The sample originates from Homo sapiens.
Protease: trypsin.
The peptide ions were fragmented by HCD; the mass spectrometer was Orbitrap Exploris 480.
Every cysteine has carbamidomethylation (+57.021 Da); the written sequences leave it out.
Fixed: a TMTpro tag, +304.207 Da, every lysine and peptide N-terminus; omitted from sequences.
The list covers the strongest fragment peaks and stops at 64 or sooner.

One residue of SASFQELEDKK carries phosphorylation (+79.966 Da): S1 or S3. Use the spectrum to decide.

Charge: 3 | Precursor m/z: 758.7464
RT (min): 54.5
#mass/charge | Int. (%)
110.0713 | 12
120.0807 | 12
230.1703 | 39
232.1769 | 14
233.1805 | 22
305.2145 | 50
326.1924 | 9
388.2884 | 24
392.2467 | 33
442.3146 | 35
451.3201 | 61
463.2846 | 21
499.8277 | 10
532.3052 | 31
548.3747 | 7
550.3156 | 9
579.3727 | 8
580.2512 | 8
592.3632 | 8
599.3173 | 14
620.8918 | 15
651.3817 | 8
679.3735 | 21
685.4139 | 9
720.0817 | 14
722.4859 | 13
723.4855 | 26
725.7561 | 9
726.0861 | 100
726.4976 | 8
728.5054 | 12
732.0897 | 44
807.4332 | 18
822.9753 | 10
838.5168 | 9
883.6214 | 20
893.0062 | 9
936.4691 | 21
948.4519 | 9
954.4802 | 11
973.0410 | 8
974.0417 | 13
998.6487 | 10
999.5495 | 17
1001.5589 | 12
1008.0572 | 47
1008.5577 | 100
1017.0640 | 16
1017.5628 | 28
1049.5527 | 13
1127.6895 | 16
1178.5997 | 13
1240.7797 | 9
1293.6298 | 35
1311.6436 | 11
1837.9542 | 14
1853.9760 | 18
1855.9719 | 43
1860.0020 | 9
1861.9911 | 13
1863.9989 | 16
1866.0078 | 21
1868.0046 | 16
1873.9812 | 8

Localization to S3 is in line with b1 at 392.2467 and b2 at 463.2846; localization to S1 is not. site: S3 | peptide: SAS[+79.9663]FQELEDKK.

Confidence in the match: 0.99
Interpreted peaks: 120.0807 imm. F, 305.2145 tag ion, 392.2467 b1, 442.3146 y2++, 451.3201 y1, 463.2846 b2, 499.8277 y3++, 532.3052 b3-H3PO4, 620.8918 y5++, 679.3735 b4-H3PO4, 685.4139 y6++, 726.0861 parent-H3PO4+++, 807.4332 b5-H3PO4, 822.9753 y8++, 883.6214 y2, 893.0062 y10-H3PO4++, 936.4691 b6-H3PO4, 998.6487 y3, 1049.5527 b7-H3PO4, 1127.6895 y4, 1178.5997 b8-H3PO4, 1240.7797 y5, 1293.6298 b9-H3PO4